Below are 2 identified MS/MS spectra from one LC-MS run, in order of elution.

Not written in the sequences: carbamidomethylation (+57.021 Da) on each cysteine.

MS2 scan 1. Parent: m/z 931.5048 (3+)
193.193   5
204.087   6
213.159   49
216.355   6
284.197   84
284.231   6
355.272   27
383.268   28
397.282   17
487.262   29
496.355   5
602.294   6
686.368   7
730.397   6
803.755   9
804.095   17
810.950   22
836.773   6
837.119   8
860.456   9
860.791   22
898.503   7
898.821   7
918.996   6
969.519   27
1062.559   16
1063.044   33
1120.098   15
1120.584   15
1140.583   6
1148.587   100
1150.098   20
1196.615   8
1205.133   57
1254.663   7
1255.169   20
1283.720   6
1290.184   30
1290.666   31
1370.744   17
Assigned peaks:
487.26,y5
602.29,y6 +D
730.40,y7 +K
1283.72,y13
1370.74,y14 +S
810.95,y16²⁺ +HI
919.00,y18²⁺ +TD
969.52,y19²⁺ +T
1062.56,y21²⁺ +SV
1120.10,y22²⁺ +D
1148.59,y23²⁺ +G
1205.13,y24²⁺ +L
1254.66,y25²⁺ +V
1290.18,y26²⁺ +A
860.46,y26³⁺
213.16,b2 +VL
284.20,b3 +A
383.27,b4 +V
496.36,b5 +L
1196.62,y24-NH3²⁺
1290.67,b13-H2O
355.27,a4
397.28,internal LAVL
860.79,y26³⁺ 13C
1255.17,y25²⁺ 13C
Suggested sequence: VLAVLGDSVTTDHISPAGSIKKDSPAGR as its M+1 isotope
P(correct): 90%
Could also be: none
Share of listed intensity explained: 80%
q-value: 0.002
Measured neutral mass: 2791.493 Da (M+1 peak)

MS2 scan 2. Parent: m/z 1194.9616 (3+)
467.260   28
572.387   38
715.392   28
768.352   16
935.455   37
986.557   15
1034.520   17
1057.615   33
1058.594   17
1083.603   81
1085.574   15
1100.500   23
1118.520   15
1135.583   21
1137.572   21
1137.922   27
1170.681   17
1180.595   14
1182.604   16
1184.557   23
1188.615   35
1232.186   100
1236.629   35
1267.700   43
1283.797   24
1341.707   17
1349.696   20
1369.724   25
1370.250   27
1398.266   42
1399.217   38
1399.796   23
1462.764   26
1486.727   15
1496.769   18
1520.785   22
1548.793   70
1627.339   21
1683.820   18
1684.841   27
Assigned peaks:
572.39,y5
986.56,y9
1057.62,y10 +A
1170.68,y11 +I
1083.60,y20²⁺
1232.19,y23²⁺ +PSL
1267.70,y24²⁺ +A
1369.72,y26²⁺ +GF
1398.27,y27²⁺ +G
1462.76,y28²⁺ +E
1548.79,y30²⁺ +GD
1118.52,b13
467.26,b6-H2O
768.35,b9-H2O
1100.50,b13-H2O
1188.62,p-NH3³⁺
Suggested sequence: GLGTGVGDEGGFAPSLPTNRDALDLIAEAVDKVGLR as its M+2 isotope
P(correct): 90%
Could also be: none
Share of listed intensity explained: 53%
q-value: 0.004
Measured neutral mass: 3581.863 Da (M+2 peak)

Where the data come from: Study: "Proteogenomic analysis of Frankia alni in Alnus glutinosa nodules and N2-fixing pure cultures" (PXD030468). Organism(s): Frankia alni. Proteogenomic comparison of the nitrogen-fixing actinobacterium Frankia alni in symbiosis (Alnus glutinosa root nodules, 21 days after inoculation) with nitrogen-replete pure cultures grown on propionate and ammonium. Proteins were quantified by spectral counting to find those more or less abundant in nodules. Pellets lysed in LDS buffer with bead-beating, short SDS-PAGE, single-band in-gel reduction, iodoacetamide alkylation and trypsin digestion. NanoLC C18 60 min gradient on a Q Exactive HF, Top20 data-dependent acquisition, spectral counting. Sample details: strain: ACN14a. Proteins were digested with trypsin. The experiment used Q Exactive HF as its mass spectrometer.